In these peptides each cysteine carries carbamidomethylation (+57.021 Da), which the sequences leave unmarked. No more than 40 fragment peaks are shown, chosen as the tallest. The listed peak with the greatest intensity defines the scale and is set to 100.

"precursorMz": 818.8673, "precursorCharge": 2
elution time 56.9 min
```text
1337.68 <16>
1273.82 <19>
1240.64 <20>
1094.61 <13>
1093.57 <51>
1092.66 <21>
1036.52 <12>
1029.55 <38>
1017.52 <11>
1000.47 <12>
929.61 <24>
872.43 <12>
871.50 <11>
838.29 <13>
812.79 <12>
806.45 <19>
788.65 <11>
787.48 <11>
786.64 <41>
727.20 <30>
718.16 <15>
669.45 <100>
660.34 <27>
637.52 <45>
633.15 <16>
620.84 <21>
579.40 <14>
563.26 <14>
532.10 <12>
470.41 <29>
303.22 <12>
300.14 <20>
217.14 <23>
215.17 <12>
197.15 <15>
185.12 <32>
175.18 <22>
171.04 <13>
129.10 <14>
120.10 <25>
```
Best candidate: IADPFGDDNEM[+15.9949]LQR (high, 99%)
Modifications: oxidation on M11 | Molecular formula: C68H105N19O26S | Share of listed intensity explained: 49% | Cleavages seen: 9 of 13 | From protein: non-specific serine/threonine protein kinase (CDPK9, A0A125YFH6) | Stretches of unproven order: I1-A2, N9-E10, M11-L12
Interpreted peaks: {"120.10": "imm F", "175.18": "y1", "185.12": "b2", "300.14": "b3", "303.22": "y2", "563.26": "y4", "620.84": "y10^2+", "660.34": "y11-18^2+", "669.45": "y11^2+", "727.20": "y12^2+", "806.45": "y6", "1036.52": "y8", "1093.57": "y9", "1094.61": "y9 isotope", "1240.64": "y10", "1337.68": "y11"}

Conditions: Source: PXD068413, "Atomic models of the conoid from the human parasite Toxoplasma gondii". Source organism: Toxoplasma gondii. Cryo-EM structures of the Toxoplasma gondii conoid complexes were determined and conoid proteins identified. Proteomics of isolated conoid preparations (gel-separated, pooled sections) supported protein identification; a single run is deposited. Digestion of the proteins employed trypsin. Source instrument: Orbitrap Eclipse. Fragment masses are of low resolution, good to about 0.5 m/z.